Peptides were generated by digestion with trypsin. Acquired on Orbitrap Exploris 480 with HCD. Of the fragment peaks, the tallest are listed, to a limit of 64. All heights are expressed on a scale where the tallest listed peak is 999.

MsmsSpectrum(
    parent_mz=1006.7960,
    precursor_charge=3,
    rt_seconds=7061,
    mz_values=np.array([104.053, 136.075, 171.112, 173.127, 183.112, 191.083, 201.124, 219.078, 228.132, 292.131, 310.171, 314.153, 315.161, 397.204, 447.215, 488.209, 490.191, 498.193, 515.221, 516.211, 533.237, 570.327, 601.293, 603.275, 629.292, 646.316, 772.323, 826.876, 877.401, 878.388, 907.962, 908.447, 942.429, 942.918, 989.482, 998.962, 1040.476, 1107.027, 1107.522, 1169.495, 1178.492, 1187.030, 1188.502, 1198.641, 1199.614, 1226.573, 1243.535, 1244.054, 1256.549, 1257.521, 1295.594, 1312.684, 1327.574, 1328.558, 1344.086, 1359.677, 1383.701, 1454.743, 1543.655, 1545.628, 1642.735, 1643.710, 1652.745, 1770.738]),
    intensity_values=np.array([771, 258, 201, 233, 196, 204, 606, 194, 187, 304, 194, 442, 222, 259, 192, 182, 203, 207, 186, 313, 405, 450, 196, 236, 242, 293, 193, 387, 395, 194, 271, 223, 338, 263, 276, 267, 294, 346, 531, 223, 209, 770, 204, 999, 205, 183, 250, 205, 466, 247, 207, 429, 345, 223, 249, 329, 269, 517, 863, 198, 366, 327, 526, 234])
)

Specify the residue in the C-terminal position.
K, that is, lysine.

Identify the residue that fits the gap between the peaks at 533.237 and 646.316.
The peaks are 113.079 apart, matching leucine or isoleucine (L/I) with residue mass 113.084.

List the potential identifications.
1. ISMSNLC(cam)SEILQVSEASEYHDDLSYK	0.99

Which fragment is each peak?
{"104.053": "M immonium", "136.075": "Y immonium", "173.127": "a2", "183.112": "b2-H2O", "191.083": "int SM-CO", "201.124": "b2", "219.078": "int SM", "228.132": "int NL", "310.171": "y2", "314.153": "b3-H2O", "397.204": "y3", "490.191": "int LC(cam)SE", "515.221": "b5-H2O", "516.211": "b5-NH3", "533.237": "b5", "629.292": "b6-NH3", "646.316": "b6", "772.323": "y13 2+", "877.401": "y7", "942.429": "y16 2+", "998.962": "y17 2+", "1040.476": "y8", "1107.027": "y19 2+", "1107.522": "y19 2+ M+1", "1169.495": "y9", "1187.030": "y20 2+", "1256.549": "y10", "1327.574": "y11", "1344.086": "y23 2+", "1543.655": "y13", "1642.735": "y14"}

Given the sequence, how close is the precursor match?
Error +0.9 ppm vs. calculated m/z 1006.7951.